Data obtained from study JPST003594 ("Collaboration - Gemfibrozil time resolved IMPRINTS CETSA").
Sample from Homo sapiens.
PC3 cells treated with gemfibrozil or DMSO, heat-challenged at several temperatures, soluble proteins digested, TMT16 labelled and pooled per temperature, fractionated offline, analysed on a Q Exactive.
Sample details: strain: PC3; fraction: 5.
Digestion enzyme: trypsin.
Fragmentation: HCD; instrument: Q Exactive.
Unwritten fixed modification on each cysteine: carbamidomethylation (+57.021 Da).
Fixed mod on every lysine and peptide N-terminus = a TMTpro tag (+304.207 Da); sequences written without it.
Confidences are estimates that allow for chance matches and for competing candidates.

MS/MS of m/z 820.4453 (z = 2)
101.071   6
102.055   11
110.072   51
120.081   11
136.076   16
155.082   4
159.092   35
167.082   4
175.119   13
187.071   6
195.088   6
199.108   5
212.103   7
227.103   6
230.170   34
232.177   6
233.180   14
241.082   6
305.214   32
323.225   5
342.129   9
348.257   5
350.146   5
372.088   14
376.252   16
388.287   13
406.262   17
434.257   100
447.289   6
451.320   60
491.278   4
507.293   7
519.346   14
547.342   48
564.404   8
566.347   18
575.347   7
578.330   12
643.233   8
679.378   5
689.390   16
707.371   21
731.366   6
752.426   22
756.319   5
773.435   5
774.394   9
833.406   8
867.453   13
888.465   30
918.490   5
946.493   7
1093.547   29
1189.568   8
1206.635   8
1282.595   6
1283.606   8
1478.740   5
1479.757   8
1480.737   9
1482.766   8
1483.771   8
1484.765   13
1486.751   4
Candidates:
#1 ELPEDWDK: very strong
Chemical formula: C62[13C]14H116N12[15N]4O23; Error: +0.6 ppm; Cleavages seen: 6 of 7; Organism: Homo sapiens; Residues the ladder does not order: P3-E4
Matched peaks:
102.055 E immonium
159.092 W immonium
199.108 internal PE-CO
227.103 internal PE
305.214 whole tag
342.129 internal PED
406.262 a1
434.257 b1
451.320 y1
519.346 a2
547.342 b2
566.347 y2
643.233 internal PEDWD
752.426 y3
773.435 b4
867.453 y4
888.465 b5
1093.547 y6
1189.568 b7
1206.635 y7